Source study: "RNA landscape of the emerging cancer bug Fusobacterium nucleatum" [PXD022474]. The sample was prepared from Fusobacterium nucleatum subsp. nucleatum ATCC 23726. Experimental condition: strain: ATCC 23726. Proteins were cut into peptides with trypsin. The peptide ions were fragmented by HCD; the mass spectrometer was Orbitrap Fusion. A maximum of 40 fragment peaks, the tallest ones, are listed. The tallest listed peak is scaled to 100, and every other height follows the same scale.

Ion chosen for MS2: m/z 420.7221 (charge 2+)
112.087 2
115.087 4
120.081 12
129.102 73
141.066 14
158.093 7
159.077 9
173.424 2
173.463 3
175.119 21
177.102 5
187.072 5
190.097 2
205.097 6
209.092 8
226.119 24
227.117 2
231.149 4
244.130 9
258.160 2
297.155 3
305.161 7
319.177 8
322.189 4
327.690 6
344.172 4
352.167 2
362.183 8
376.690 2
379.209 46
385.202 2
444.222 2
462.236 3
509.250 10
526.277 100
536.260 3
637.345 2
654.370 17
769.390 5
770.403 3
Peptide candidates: {"ADKFGFR": 0.99}
Monoisotopic mass: 839.4290 Da; Intensity explained: 67%; Protein's organism: Fusobacterium nucleatum; Order not fixed by the main ion series: none
Ions assigned:
m/z 112.087: Imm-R-NH3
m/z 120.081: Imm-F
m/z 158.093: y1-NH3+
m/z 159.077: a2+
m/z 175.119: y1+
m/z 177.102: internal FG-CO
m/z 187.072: b2+
m/z 205.097: internal FG
m/z 244.130: internal DK
m/z 297.155: b3-H2O+
m/z 305.161: y2-NH3+
m/z 319.177: y5-NH3++
m/z 322.189: y2+
m/z 327.690: y5++
m/z 352.167: internal FGF
m/z 362.183: y3-NH3+
m/z 376.690: y6-NH3++
m/z 379.209: y3+
m/z 385.202: y6++
m/z 444.222: b4-H2O+
m/z 462.236: b4+
m/z 509.250: y4-NH3+
m/z 526.277: y4+
m/z 637.345: y5-NH3+
m/z 654.370: y5+
m/z 769.390: y6+